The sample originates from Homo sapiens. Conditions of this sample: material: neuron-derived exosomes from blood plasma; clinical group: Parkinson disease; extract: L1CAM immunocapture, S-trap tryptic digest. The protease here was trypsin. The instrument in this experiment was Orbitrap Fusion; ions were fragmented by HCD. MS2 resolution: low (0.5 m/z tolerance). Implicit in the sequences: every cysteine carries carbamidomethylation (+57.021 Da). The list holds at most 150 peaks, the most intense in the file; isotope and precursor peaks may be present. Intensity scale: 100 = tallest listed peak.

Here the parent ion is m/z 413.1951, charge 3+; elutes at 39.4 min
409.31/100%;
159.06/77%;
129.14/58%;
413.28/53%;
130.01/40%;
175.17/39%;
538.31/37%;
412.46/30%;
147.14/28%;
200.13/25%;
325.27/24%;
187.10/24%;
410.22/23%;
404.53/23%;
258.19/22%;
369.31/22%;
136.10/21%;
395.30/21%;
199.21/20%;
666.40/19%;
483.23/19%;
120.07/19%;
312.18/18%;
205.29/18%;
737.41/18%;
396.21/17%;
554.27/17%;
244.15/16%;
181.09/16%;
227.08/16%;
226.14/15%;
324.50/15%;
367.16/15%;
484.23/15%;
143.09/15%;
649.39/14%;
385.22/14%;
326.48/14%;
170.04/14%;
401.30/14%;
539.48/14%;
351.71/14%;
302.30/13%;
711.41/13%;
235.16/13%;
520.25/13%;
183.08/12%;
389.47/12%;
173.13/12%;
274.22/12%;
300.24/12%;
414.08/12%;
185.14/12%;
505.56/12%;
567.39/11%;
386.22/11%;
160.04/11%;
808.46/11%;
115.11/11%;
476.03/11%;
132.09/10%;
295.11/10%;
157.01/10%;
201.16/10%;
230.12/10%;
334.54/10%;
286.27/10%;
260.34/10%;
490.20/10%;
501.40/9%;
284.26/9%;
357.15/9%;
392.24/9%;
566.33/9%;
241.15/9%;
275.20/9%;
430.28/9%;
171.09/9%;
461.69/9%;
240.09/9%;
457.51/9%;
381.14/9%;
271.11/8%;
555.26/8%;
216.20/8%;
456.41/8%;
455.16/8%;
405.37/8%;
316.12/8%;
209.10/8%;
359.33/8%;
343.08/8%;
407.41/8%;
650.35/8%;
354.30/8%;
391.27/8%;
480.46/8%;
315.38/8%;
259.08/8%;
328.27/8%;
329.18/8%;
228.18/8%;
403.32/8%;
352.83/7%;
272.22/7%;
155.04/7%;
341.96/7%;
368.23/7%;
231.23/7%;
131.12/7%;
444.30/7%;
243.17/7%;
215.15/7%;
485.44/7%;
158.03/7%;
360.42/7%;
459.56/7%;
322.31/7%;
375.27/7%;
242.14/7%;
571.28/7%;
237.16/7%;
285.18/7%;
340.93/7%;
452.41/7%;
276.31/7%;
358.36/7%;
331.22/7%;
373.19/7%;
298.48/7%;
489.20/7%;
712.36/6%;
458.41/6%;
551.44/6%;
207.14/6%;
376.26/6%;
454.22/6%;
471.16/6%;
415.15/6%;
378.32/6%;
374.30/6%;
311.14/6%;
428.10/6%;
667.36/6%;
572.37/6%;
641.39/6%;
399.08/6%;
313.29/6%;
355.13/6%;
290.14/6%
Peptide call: QDWAAQEPHR
Estimated confidence: 0.99
Modifications: none; Monoisotopic mass: 1236.5636 Da; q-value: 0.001; Organism: Homo sapiens; Order taken from the database: Q1-D2
Ions assigned: 159.06 [immonium W], 175.17 [y1], 226.14 [b2-H2O], 227.08 [b2-NH3], 244.15 [b2], 312.18 [y2], 369.31 [y6²⁺], 391.27 [y3-H2O], 392.24 [y3-NH3], 409.31 [y3], 410.22 [y3 iso1], 430.28 [b3], 483.23 [b4-H2O], 538.31 [y4], 539.48 [y4 iso1], 666.40 [y5], 667.36 [y5 iso1], 737.41 [y6], 808.46 [y7]